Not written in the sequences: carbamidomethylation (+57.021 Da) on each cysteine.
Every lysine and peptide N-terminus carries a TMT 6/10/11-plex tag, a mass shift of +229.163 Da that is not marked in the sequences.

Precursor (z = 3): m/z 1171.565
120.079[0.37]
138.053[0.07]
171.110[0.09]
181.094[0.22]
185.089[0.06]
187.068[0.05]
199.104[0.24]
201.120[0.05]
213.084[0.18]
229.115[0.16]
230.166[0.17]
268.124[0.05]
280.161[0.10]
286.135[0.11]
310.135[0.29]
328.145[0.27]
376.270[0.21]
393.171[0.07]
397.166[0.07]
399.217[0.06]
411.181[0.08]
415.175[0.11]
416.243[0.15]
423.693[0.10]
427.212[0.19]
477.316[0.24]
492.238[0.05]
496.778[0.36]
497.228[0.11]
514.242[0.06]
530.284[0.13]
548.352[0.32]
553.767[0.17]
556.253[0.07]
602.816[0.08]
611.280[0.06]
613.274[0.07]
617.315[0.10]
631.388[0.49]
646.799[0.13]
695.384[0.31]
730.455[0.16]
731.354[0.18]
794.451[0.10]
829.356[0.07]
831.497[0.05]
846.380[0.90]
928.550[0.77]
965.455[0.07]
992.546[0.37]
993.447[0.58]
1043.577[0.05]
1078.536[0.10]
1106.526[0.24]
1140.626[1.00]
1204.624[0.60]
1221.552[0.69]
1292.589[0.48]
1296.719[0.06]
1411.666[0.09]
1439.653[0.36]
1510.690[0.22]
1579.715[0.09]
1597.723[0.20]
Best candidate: WNSNDFIDAFASPTEVEGVPDPTVM[Oxidation]ATK (near certain, 99%)
Modifications: oxidation on M25
Matched intensity: 92%
Bonds covered: 19 of 27
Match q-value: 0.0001
Neutral mass: 3511.673 Da
Residues whose order the peaks leave open: P13-V19, P20-D21, P22-T23
Ion assignments:
120.079[0.37] "immonium F"
138.053[0.07] "?"
171.110[0.09] "PT-CO internal"
181.094[0.22] "PT-H2O internal"
185.089[0.06] "SP internal"
187.068[0.05] "DA internal"
199.104[0.24] "PT internal"
201.120[0.05] "TV internal"
213.084[0.18] "PD internal"
229.115[0.16] "ID internal"
230.166[0.17] "tag ion"
268.124[0.05] "SPT-H2O internal"
280.161[0.10] "?"
286.135[0.11] "SPT internal"
310.135[0.29] "PDP internal"
328.145[0.27] "PTE internal"
376.270[0.21] "y1"
393.171[0.07] "?"
397.166[0.07] "?"
399.217[0.06] "?"
411.181[0.08] "PDPT internal"
415.175[0.11] "SPTE internal"
416.243[0.15] "b1"
423.693[0.10] "?"
427.212[0.19] "PTEV internal"
477.316[0.24] "y2"
492.238[0.05] "?"
496.778[0.36] "y7²⁺"
497.228[0.11] "?"
514.242[0.06] "?"
530.284[0.13] "b2"
548.352[0.32] "y3"
553.767[0.17] "?"
556.253[0.07] "PTEVE internal"
602.816[0.08] "y9²⁺"
611.280[0.06] "?"
613.274[0.07] "PTEVEG internal"
617.315[0.10] "b3"
631.388[0.49] "y4-CH4SO"
646.799[0.13] "?"
695.384[0.31] "y4"
730.455[0.16] "y5-CH4SO"
731.354[0.18] "b4"
794.451[0.10] "y5"
829.356[0.07] "b5-NH3"
831.497[0.05] "y6-CH4SO"
846.380[0.90] "b5"
928.550[0.77] "y7-CH4SO"
965.455[0.07] "a6"
992.546[0.37] "y7"
993.447[0.58] "b6"
1043.577[0.05] "y8-CH4SO"
1078.536[0.10] "a7"
1106.526[0.24] "b7"
1140.626[1.00] "y9-CH4SO"
1204.624[0.60] "y9"
1221.552[0.69] "b8"
1292.589[0.48] "b9"
1296.719[0.06] "y11-CH4SO"
1411.666[0.09] "a10"
1439.653[0.36] "b10"
1510.690[0.22] "b11"
1579.715[0.09] "b12-H2O"
1597.723[0.20] "b12"

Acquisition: Material from Mus musculus was analysed. Sample conditions: run type: fraction series; material: striatum; mixed conditions: vehicle + L-dopa and sitagliptin + L-dopa; fraction: fraction 01. Digestion enzyme: trypsin. Instrument used: Orbitrap Exploris 240. Fragmentation used: HCD.